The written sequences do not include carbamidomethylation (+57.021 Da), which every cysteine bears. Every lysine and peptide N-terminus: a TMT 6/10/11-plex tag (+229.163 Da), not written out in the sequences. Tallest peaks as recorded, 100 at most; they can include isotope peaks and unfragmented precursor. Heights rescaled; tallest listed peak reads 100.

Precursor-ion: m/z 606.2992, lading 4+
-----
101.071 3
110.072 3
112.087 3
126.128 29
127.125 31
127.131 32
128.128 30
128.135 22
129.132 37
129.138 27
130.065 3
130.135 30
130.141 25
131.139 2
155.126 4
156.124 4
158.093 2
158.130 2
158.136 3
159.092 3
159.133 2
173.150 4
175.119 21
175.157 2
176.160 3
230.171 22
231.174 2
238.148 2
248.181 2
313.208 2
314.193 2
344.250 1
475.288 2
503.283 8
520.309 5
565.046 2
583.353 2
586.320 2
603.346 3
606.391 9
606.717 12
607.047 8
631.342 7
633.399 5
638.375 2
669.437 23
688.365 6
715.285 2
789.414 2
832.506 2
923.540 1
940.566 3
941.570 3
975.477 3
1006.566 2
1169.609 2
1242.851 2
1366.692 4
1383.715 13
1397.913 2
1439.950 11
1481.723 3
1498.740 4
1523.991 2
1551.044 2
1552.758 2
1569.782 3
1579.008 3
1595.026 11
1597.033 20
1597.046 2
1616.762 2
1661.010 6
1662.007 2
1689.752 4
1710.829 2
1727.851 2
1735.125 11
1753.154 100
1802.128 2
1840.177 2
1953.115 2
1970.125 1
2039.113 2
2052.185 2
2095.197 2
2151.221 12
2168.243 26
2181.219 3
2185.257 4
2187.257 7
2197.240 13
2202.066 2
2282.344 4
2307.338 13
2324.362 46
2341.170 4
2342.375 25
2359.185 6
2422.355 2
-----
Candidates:
- SWQGTADGGM[Oxidation]MDRDHKR [90%]
- SWQGTADGGMM[Oxidation]DRDHKR [10%]
Molecular formula: C94[13C]8H162N30[15N]2O32S2
Theoretical neutral mass: 2421.1683 Da
Intensity explained: 48%
Cleavages seen: 8 of 16
Taxon: Homo sapiens
Residues the ladder does not order: S1-W2, A6-D7, G8-D12, R13-D14, H15-K16
Peak annotations (best match):
Q immonium: 101.071
H immonium: 110.072
R-NH3 immonium: 112.087
reporter ion: 126.128
reporter ion: 127.125
reporter ion: 127.131
reporter ion: 128.128
reporter ion: 128.135
reporter ion: 129.132
reporter ion: 129.138
reporter ion: 130.135
reporter ion: 130.141
reporter ion: 131.139
y1-NH3: 158.093
W immonium: 159.092
y1: 175.119
cleaved tag: 230.171
cleaved tag isotope: 231.174
y5^3+: 314.193
a2: 475.288
b2: 503.283
a3: 603.346
b3: 631.342
y3: 669.437
b4: 688.365
b5: 789.414
y5-NH3: 923.540
y5: 940.566
y5 isotope: 941.570
b7: 975.477
y7-NH3: 1169.609
y10-CH4SO: 1383.715
y11-CH4SO: 1498.740
y12-CH4SO: 1569.782
y12-NH3: 1616.762
b14-CH4SO: 1689.752
y14-CH4SO: 1727.851

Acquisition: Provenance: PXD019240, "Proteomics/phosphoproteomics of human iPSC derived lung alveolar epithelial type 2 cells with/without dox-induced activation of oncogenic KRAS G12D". The origin of the sample is Homo sapiens. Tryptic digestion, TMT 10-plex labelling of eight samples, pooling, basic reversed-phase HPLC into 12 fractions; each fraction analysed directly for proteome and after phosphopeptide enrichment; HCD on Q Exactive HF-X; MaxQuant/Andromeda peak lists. The sample: strain: iPSC line with NKX2-1 GFP and SFTPC tdTomato reporters; material: iPSC-derived alveolar epithelial type 2 cells; genotype: doxycycline-inducible KRAS G12D in AAVS1; extract: whole proteome; tmt mix: doxycycline vs vehicle. Enzyme used for proteolysis: trypsin. Acquisition instrument: Q Exactive HF-X. Peaks come from MaxQuant's processed lists, in which most multiply charged fragments are given as 1+.